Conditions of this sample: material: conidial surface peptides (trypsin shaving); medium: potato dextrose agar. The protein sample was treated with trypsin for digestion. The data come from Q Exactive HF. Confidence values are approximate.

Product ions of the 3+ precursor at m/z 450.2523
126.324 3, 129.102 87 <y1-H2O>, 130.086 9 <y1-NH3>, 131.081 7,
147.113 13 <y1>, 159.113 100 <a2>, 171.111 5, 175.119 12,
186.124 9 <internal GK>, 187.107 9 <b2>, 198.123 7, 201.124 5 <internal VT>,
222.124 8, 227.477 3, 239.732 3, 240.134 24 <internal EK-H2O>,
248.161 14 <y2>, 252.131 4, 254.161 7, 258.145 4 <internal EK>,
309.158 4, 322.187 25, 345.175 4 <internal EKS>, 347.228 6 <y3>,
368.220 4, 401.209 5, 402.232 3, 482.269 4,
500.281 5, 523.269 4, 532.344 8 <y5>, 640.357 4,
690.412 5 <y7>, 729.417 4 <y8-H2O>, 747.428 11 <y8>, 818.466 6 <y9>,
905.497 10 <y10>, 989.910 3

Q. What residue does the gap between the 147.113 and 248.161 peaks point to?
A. That is a gap of 101.048, so it matches threonine (T) (residue mass 101.048).

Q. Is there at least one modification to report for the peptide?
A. No.

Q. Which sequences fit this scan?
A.
1. SVEKSAGGTGKVTK (99%)

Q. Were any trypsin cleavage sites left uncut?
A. 2: after K4 and K11.

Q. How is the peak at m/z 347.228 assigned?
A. At m/z 347.228 the ion is y3, which denotes the last 3 residues (VTK), charge 1+.